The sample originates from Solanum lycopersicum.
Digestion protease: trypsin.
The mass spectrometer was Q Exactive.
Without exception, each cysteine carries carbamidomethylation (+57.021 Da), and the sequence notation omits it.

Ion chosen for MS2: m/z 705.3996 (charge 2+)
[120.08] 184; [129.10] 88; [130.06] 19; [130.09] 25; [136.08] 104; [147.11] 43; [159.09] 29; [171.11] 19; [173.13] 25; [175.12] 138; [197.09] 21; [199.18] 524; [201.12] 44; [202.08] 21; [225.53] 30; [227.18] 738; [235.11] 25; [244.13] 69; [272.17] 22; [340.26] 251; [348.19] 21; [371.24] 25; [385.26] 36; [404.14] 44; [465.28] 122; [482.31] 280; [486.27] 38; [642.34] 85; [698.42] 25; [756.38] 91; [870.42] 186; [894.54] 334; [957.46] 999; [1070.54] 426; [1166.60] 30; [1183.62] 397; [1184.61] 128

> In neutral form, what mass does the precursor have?
Neutral mass = 2 × (m/z − 1.00728) = 1408.785 Da.

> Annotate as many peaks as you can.
y1	175.12
y3	385.26
y4	482.31
y5	642.34
y6	756.38
y7	870.42
y8	957.46
y9	1070.54
y10	1183.62
b2	227.18
b3	340.26
y4-NH3	465.28
y10-NH3	1166.60
a2	199.18
internal IS-CO	173.13
internal IS	201.12
internal SN	202.08

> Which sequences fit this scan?
LILISNNCPPLR, probability 0.99